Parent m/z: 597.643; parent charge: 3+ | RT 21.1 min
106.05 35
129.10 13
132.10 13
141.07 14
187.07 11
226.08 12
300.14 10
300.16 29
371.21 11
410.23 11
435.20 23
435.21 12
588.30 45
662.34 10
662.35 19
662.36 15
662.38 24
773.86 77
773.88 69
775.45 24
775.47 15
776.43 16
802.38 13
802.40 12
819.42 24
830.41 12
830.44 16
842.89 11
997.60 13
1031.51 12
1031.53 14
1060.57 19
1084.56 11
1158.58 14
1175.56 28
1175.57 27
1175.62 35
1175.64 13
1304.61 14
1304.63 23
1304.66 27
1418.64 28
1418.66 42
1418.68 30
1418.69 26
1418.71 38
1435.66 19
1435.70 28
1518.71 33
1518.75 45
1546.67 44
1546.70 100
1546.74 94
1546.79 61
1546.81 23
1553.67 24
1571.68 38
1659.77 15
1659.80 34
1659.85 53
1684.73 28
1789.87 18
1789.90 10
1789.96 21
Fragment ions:
m/z 132.10: y1
m/z 410.23: b6^2+
m/z 435.20: b3
m/z 588.30: b9^2+
m/z 773.86: b12^2+
m/z 802.38: b6-17
m/z 819.42: b6
m/z 830.41: b13^2+
m/z 1060.57: b8
m/z 1158.58: b9-17
m/z 1175.57: b9
m/z 1304.63: b10
m/z 1418.66: b11
m/z 1518.75: a12
m/z 1546.74: b12
m/z 1659.80: b13
Plausible peptides:
- YRDIRDIQDENQLL (0.99)
PTMs: none
Elemental formula: C76H123N23O27
Theoretical neutral mass: 1789.8959 Da
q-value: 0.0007
Protein: Syntaxin-11 (STX11, O75558)
Taxon: Homo sapiens

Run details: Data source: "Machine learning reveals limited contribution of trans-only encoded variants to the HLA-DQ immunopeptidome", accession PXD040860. Organism of origin: Homo sapiens. Sample conditions: run type: fraction series; strain: IHW09063; material: HLA-homozygous B lymphoblastoid cells; medium: RPMI with 15% fetal bovine serum and sodium pyruvate; extract: HLA-DQ-bound peptides (SPVL3 antibody affinity eluate); fraction: RP-HPLC fraction 21. Was there a digestion step? No, the peptides were measured without protease treatment. Data were collected on TripleTOF 5600.